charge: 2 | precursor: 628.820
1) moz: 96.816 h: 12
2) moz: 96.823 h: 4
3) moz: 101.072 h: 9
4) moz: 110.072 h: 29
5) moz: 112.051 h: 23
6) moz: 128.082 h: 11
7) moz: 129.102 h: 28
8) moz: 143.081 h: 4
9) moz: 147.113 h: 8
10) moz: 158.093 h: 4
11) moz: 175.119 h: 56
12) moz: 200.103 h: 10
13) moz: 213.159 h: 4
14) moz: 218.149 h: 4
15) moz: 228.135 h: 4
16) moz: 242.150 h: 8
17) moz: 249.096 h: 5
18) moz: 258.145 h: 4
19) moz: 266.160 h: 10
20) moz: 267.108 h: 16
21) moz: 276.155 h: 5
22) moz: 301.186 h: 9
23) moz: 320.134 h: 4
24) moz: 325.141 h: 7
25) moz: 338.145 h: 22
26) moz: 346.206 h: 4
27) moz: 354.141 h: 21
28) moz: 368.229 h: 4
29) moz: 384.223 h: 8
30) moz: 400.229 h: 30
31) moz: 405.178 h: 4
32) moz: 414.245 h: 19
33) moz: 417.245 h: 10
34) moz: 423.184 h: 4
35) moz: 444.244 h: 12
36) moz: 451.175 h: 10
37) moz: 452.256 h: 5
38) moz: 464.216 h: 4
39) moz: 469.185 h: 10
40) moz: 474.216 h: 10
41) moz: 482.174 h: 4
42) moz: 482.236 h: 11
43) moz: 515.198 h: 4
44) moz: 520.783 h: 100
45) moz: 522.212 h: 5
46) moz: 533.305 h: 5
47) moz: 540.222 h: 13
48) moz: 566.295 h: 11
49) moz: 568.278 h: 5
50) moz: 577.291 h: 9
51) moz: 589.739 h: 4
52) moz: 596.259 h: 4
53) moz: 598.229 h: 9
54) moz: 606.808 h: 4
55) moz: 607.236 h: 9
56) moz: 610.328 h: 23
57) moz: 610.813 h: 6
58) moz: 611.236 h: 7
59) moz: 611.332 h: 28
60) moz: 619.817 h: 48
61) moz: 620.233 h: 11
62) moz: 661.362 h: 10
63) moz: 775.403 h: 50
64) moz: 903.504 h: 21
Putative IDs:
1. TDHKNQSLSAR (confidence 99%)
Chemical formula: C50H85N19O19; Intensity explained: 44%; Bond coverage: 6 of 10; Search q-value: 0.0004; Neutral mass: 1255.625 Da; Order not shown by the fragments: T1-D2, S7-A10
Assignments:
1) moz: 96.816 h: 12 annotation: none
2) moz: 96.823 h: 4 annotation: none
3) moz: 101.072 h: 9 annotation: Imm-Q
4) moz: 110.072 h: 29 annotation: Imm-H
5) moz: 112.051 h: 23 annotation: none
6) moz: 128.082 h: 11 annotation: none
7) moz: 129.102 h: 28 annotation: none
8) moz: 143.081 h: 4 annotation: none
9) moz: 147.113 h: 8 annotation: none
10) moz: 158.093 h: 4 annotation: y1-NH3
11) moz: 175.119 h: 56 annotation: y1
12) moz: 200.103 h: 10 annotation: none
13) moz: 213.159 h: 4 annotation: none
14) moz: 218.149 h: 4 annotation: none
15) moz: 228.135 h: 4 annotation: none
16) moz: 242.150 h: 8 annotation: none
17) moz: 249.096 h: 5 annotation: none
18) moz: 258.145 h: 4 annotation: none
19) moz: 266.160 h: 10 annotation: internal-HK
20) moz: 267.108 h: 16 annotation: none
21) moz: 276.155 h: 5 annotation: none
22) moz: 301.186 h: 9 annotation: none
23) moz: 320.134 h: 4 annotation: none
24) moz: 325.141 h: 7 annotation: none
25) moz: 338.145 h: 22 annotation: none
26) moz: 346.206 h: 4 annotation: none
27) moz: 354.141 h: 21 annotation: b3
28) moz: 368.229 h: 4 annotation: none
29) moz: 384.223 h: 8 annotation: none
30) moz: 400.229 h: 30 annotation: none
31) moz: 405.178 h: 4 annotation: none
32) moz: 414.245 h: 19 annotation: none
33) moz: 417.245 h: 10 annotation: none
34) moz: 423.184 h: 4 annotation: none
35) moz: 444.244 h: 12 annotation: none
36) moz: 451.175 h: 10 annotation: none
37) moz: 452.256 h: 5 annotation: y8++
38) moz: 464.216 h: 4 annotation: none
39) moz: 469.185 h: 10 annotation: none
40) moz: 474.216 h: 10 annotation: none
41) moz: 482.174 h: 4 annotation: none
42) moz: 482.236 h: 11 annotation: b4
43) moz: 515.198 h: 4 annotation: none
44) moz: 520.783 h: 100 annotation: y9++
45) moz: 522.212 h: 5 annotation: none
46) moz: 533.305 h: 5 annotation: y5
47) moz: 540.222 h: 13 annotation: none
48) moz: 566.295 h: 11 annotation: none
49) moz: 568.278 h: 5 annotation: none
50) moz: 577.291 h: 9 annotation: none
51) moz: 589.739 h: 4 annotation: none
52) moz: 596.259 h: 4 annotation: none
53) moz: 598.229 h: 9 annotation: none
54) moz: 606.808 h: 4 annotation: none
55) moz: 607.236 h: 9 annotation: none
56) moz: 610.328 h: 23 annotation: none
57) moz: 610.813 h: 6 annotation: none
58) moz: 611.236 h: 7 annotation: none
59) moz: 611.332 h: 28 annotation: none
60) moz: 619.817 h: 48 annotation: parent-H2O++
61) moz: 620.233 h: 11 annotation: none
62) moz: 661.362 h: 10 annotation: y6
63) moz: 775.403 h: 50 annotation: y7
64) moz: 903.504 h: 21 annotation: y8

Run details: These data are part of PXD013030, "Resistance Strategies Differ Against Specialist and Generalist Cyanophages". Recorded for this sample: organism: Synechococcus; treatment: cyanophage infection. Protease used: trypsin. Instrument = Q Exactive; fragmentation = HCD.